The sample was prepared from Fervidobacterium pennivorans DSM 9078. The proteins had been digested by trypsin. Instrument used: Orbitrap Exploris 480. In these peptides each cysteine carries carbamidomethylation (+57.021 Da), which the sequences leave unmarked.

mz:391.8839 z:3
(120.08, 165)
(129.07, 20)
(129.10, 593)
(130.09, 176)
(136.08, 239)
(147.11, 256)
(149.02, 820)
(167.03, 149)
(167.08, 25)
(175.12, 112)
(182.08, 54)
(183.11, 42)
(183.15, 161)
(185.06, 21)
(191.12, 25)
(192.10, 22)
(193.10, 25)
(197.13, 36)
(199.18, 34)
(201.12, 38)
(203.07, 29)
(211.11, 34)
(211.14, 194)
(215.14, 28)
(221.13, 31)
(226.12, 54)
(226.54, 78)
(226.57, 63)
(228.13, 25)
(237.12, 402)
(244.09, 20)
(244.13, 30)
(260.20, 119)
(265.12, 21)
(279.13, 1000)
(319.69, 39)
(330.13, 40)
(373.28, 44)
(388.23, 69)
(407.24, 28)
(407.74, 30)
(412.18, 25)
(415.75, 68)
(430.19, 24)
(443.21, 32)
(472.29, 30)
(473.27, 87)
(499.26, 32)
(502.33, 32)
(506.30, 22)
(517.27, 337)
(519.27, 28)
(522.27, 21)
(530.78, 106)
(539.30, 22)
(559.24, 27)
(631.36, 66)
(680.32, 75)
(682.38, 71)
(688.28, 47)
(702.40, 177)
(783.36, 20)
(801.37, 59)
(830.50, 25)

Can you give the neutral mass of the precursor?
The m/z less the proton mass (1.00728), all multiplied by 3, is 1172.630 Da.

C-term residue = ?
K, lysine.

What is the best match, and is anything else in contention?
LDDKAEEILK, 99%

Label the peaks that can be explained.
129.10 y1-H2O | 147.11 y1 | 702.40 y6 | 130.09 y1-NH3 | 260.20 y2 | 530.78 y9(2+) | 473.27 y8(2+) | 415.75 y7(2+) | 631.36 y5 | 801.37 b7 | 373.28 y3 | 201.12 a2 | 211.11 b2-H2O | 502.33 y4 | 407.74 y7-NH3(2+) iso1 | 407.24 y7-NH3(2+) | 830.50 y7 | 783.36 b7-H2O

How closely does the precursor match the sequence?
The calculated m/z comes out at 391.8836, for an error of +0.9 ppm.

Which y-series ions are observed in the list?
y1, y2, y3, y4, y5, y6, y7, y8 and y9.

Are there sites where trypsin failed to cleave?
1 skipped, after K4.